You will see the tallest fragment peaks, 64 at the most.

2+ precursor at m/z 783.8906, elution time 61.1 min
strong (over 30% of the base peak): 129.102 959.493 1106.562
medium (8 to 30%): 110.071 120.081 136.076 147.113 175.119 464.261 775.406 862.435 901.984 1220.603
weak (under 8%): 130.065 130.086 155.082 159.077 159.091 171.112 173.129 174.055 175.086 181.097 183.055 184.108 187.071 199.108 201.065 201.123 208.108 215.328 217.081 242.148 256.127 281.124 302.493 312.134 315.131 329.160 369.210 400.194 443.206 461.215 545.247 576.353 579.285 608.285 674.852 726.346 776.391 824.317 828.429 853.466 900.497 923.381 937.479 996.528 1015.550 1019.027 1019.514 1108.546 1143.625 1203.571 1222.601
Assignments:
y1	175.119
y4	464.261
y5	579.285
y7	775.406
y8	862.435
y9	959.493
y10	1106.562
y11	1220.603
y12²⁺	674.852
b3	461.215
b4	608.285
y11-NH3	1203.571
b2-H2O	329.160
b3-H2O	443.206
internal DA-CO	159.077
internal DA	187.071
imm F	120.081
imm W	159.091
First choice: W(diox)KNFPSPVDAAFR (fairly confident, 90%)
Mods: dioxidation on W1
Precursor mass error: +2.5 ppm
Matched intensity: 55%
Bond coverage: 9 of 12
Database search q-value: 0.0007
From protein: Hemopexin (HPX, P02790)
Neutral mass: 1565.767 Da

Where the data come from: Sampled organism(s): Homo sapiens. The sample: material: depleted plasma; time: baseline; treatment: none (pre-treatment); clinical group: axial spondyloarthritis, responder. The enzyme used for digestion was trypsin. The measurements were made on Q Exactive HF.